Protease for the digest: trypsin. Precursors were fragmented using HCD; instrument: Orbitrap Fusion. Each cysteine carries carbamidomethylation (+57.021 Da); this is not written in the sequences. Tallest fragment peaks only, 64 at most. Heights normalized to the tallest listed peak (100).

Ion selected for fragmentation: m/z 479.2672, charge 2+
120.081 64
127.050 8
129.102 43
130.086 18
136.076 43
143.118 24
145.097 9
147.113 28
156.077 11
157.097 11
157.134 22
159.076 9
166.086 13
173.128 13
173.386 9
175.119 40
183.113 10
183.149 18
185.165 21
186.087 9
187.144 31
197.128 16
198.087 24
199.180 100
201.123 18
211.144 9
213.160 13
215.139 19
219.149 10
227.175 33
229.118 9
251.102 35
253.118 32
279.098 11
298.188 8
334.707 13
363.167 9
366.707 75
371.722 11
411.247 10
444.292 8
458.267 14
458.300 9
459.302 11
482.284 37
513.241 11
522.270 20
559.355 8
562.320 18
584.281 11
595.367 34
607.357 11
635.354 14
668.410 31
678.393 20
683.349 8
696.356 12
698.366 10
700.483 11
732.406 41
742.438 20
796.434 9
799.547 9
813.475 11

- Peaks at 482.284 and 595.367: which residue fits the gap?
  They sit 113.083 apart, and that matches leucine or isoleucine (L/I) (residue mass 113.084).

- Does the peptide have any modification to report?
  Yes, namely carbamylation on the N-terminus.

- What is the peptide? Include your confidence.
  (carb)-TAFIVAHR, 0.85

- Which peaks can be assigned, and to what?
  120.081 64 immonium F
127.050 8 ?
129.102 43 ?
130.086 18 ?
136.076 43 ?
143.118 24 ?
145.097 9 ?
147.113 28 ?
156.077 11 ?
157.097 11 ?
157.134 22 ?
159.076 9 ?
166.086 13 ?
173.128 13 ?
173.386 9 ?
175.119 40 y1
183.113 10 ?
183.149 18 ?
185.165 21 ?
186.087 9 ?
187.144 31 ?
197.128 16 ?
198.087 24 b2-H2O
199.180 100 ?
201.123 18 ?
211.144 9 ?
213.160 13 ?
215.139 19 ?
219.149 10 ?
227.175 33 ?
229.118 9 ?
251.102 35 ?
253.118 32 ?
279.098 11 ?
298.188 8 y5++
334.707 13 ?
363.167 9 b3
366.707 75 ?
371.722 11 y6++
411.247 10 ?
444.292 8 ?
458.267 14 ?
458.300 9 ?
459.302 11 ?
482.284 37 y4
513.241 11 ?
522.270 20 ?
559.355 8 ?
562.320 18 ?
584.281 11 ?
595.367 34 y5
607.357 11 ?
635.354 14 ?
668.410 31 ?
678.393 20 ?
683.349 8 ?
696.356 12 ?
698.366 10 ?
700.483 11 ?
732.406 41 ?
742.438 20 y6
796.434 9 ?
799.547 9 ?
813.475 11 y7

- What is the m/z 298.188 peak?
  m/z 298.188 corresponds to y5++, i.e. the last 5 residues (IVAHR), charge 2+.

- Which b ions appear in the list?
  b3.

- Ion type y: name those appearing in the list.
  y1, y4, y5, y6 and y7.